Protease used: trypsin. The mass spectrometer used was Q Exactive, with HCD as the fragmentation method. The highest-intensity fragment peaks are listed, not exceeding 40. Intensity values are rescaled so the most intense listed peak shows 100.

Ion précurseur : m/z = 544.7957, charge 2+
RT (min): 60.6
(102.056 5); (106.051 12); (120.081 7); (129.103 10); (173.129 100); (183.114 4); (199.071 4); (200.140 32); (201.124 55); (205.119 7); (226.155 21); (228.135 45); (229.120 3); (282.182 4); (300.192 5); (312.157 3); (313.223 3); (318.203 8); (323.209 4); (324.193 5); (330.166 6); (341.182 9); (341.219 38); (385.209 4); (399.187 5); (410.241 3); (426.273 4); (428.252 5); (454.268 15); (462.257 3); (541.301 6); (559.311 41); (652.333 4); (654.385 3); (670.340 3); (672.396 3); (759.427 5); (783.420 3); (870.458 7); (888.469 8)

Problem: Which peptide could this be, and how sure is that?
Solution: SLESLPKDLS
Posterior probability: 0.99

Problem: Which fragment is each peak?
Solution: {"102.056": "Imm-E", "106.051": "y1", "173.129": "a2", "183.114": "b2-H2O", "201.124": "b2", "226.155": "internal PK", "229.120": "internal DL", "312.157": "b3-H2O", "330.166": "b3", "341.182": "internal PKD", "399.187": "b4-H2O", "426.273": "internal SLPK", "454.268": "internal LPKD", "462.257": "y4", "541.301": "y5-H2O", "559.311": "y5", "654.385": "y6-H2O", "672.396": "y6", "759.427": "y7", "870.458": "b8", "888.469": "y8"}

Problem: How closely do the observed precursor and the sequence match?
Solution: Against the calculated m/z of 544.7953, the error is +0.7 ppm.

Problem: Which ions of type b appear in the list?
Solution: b2, b3 and b8.

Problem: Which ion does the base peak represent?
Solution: The ion a2 gives the peak at m/z 173.129; it corresponds to the first 2 residues (SL), charge 1+, minus CO.

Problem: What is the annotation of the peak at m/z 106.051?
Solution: Assignment for m/z 106.051: y1, i.e. the last residue (S), charge 1+.